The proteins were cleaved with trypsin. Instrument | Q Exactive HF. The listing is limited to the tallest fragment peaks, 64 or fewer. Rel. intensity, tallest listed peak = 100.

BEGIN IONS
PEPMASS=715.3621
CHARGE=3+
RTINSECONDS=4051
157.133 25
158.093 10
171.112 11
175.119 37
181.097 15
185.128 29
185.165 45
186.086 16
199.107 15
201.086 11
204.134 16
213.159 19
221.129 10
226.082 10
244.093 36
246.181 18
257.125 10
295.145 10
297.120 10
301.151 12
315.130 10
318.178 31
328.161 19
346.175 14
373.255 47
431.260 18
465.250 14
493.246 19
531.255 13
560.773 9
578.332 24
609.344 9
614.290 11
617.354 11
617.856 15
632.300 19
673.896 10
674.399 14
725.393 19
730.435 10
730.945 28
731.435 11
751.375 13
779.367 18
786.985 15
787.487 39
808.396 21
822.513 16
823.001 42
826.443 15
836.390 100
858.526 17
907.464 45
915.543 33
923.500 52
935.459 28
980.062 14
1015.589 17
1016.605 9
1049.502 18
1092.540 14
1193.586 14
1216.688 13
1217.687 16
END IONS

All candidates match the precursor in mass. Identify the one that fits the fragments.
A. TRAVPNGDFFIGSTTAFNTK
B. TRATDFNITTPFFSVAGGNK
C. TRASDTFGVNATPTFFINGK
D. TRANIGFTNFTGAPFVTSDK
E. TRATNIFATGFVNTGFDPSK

C fits best.

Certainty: 99%
Peak assignments:
204.134	y2
257.125	b5-H2O(2+)
301.151	y3-NH3
318.178	y3
346.175	int PTF
431.260	y4
493.246	int PTFF
531.255	b5
560.773	b11(2+)
578.332	y5
614.290	b6-H2O
632.300	b6
725.393	y6
751.375	a7
779.367	b7
808.396	a8
826.443	y7
836.390	b8
907.464	a9
923.500	y8
935.459	b9
1049.502	b10